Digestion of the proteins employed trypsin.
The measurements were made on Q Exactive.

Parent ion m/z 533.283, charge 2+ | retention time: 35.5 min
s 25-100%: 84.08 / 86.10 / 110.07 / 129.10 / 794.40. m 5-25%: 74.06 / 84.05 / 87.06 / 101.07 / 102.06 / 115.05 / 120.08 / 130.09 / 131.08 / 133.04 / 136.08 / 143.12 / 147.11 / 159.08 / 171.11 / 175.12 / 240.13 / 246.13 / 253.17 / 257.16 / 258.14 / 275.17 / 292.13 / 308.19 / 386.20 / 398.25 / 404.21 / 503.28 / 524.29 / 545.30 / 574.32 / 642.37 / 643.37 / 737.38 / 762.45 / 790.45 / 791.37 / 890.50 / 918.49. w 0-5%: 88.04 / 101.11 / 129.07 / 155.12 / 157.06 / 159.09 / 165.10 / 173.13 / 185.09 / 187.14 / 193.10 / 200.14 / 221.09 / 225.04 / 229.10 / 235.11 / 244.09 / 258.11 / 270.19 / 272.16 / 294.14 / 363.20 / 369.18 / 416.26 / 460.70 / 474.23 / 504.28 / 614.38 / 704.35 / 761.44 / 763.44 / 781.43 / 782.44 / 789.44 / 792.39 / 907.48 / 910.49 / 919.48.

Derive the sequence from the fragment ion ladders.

At charge 2+, a precursor m/z of 533.283 gives a neutral mass of 1064.551 Da.

y ladder as read from the C-terminus, with water plus a proton (19.018) as the base:
y1 147.11: +128.09 = K
y2 275.17: +128.06 = Q
y3 404.21: +129.04 = E
y4 503.28: +99.07 = V
y5 574.32: +71.04 = A
y6 737.38: +163.06 = Y
y7 794.40: +57.02 = G
y8 907.48: +113.08 = L/I
Subtracting the last y ion from MH+: 158.08 = a gap (could be A + S, or G + T, in either order)

The steps fix (158.08 Da)LGYAVEQK, where a mass stands for residues that they leave open. L stands for leucine or isoleucine, which have the same mass.

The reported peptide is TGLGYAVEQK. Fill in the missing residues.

The gap of 158.08 is TG, calculated 158.069.
Whole peptide: calculated 1064.550 Da, measured 1064.551.

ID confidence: secure, 99%
Fragment ions: [(74.06, "a1"), (84.05, "imm E-H2O"), (84.08, "imm K-NH3"), (86.10, "imm L/I"), (101.07, "imm Q"), (101.11, "imm K"), (102.06, "imm E"), (129.10, "y1-H2O"), (130.09, "y1-NH3"), (131.08, "a2"), (136.08, "imm Y"), (143.12, "GL-CO internal"), (147.11, "y1"), (159.08, "b2"), (171.11, "GL internal"), (193.10, "GY-CO internal"), (221.09, "GY internal"), (235.11, "YA internal"), (257.16, "y2-H2O"), (258.14, "y2-NH3"), (275.17, "y2"), (292.13, "GYA internal"), (386.20, "y3-H2O"), (404.21, "y3"), (503.28, "y4"), (574.32, "y5"), (737.38, "y6"), (794.40, "y7"), (907.48, "y8")]